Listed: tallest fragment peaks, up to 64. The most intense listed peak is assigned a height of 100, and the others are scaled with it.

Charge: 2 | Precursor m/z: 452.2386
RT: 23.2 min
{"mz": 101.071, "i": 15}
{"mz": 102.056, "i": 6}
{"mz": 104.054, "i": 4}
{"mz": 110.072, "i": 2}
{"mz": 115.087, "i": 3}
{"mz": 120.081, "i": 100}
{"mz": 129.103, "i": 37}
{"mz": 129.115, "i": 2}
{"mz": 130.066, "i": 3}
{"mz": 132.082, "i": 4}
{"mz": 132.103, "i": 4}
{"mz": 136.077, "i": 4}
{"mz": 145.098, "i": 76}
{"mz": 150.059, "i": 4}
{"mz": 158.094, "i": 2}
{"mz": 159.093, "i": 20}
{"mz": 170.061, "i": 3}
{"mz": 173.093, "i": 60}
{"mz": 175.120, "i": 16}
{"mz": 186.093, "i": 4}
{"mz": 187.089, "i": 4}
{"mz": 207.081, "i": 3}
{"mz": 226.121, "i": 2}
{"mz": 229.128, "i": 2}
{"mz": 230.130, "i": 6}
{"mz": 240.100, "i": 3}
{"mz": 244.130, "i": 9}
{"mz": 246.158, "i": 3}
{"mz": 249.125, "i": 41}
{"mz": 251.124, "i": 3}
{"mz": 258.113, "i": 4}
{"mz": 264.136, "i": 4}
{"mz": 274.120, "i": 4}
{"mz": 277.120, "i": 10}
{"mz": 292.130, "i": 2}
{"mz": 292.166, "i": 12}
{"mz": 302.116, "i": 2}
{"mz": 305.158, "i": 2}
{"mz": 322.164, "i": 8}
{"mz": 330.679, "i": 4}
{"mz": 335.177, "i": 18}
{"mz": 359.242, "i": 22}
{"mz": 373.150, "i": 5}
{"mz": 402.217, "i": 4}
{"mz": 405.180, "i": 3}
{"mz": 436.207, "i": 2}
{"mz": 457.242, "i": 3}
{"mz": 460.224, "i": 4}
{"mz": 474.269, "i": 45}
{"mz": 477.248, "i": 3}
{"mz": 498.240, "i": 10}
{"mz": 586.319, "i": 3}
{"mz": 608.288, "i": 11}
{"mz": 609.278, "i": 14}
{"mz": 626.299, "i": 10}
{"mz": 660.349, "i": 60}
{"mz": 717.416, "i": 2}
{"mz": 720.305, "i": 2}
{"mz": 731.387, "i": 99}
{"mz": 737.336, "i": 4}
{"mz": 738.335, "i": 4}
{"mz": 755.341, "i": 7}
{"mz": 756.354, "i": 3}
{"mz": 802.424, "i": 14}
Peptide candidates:
#1 TAAWDLAR, almost certain
Modified residues: none | Formula: C40H62N12O12 | Mass error: +1.8 ppm | Intensity explained: 54% | Protein: NADPH-dependent glutamate synthase beta chain (SAMN02745219_00284, A0A1M6B2G6) | Position in protein: 111-118 | Observed mass: 902.463 Da | Peptide ends: one end was not made by the enzyme | Order not fixed by the main ion series: none
Fragment assignments: 129.12 imm R, 145.10 a2, 158.09 y1-NH3, 159.09 imm W, 173.09 b2, 175.12 y1, 226.12 b3-H2O, 229.13 y2-NH3, 244.13 b3, 246.16 y2, 274.12 internal WD-CO, 302.12 internal WD, 322.16 y5-NH3^2, 330.68 y5^2, 359.24 y3, 373.15 internal AWD, 457.24 y4-NH3, 474.27 y4, 660.35 y5, 731.39 y6, 802.42 y7

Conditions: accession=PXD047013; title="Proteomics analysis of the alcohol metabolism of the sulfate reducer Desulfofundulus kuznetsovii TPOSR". Species sampled: Desulfofundulus sp. TPOSR. The protease used was trypsin. Which instrument and fragmentation? Orbitrap Exploris 480 and HCD.